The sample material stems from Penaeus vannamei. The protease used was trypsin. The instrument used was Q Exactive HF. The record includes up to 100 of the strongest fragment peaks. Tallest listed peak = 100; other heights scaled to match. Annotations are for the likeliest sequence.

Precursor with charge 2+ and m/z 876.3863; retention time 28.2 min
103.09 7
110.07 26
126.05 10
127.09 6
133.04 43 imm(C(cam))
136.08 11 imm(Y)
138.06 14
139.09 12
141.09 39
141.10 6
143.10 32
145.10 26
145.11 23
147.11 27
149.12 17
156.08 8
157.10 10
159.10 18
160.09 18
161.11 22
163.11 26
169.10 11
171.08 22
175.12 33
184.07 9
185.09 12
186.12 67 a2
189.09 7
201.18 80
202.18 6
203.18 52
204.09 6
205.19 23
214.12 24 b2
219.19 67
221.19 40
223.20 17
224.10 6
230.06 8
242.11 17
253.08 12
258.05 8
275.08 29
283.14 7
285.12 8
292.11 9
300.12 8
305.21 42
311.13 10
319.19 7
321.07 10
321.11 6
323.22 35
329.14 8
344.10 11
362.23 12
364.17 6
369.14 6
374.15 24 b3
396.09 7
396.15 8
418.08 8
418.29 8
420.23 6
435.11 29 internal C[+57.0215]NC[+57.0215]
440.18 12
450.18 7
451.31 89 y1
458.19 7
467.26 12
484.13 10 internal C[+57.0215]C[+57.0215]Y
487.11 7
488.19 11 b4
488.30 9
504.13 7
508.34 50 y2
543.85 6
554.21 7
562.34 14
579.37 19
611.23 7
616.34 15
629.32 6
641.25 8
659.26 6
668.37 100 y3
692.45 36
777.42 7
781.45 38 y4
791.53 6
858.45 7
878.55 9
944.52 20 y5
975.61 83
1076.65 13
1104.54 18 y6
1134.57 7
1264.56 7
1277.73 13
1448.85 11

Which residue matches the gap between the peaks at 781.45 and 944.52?
Observed difference: 163.07. Matching residue: tyrosine (Y). Residue mass: 163.06.

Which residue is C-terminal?
The residue is lysine (K).

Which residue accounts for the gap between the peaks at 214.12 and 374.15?
The spacing of 160.03 matches cysteine (C) with carbamidomethylation, whose residue mass is 160.03.

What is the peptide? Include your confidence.
#1 NVC[+57.0215]NC[+57.0215]C[+57.0215]YIC[+57.0215]GK[+304.2054] (very high, 99%)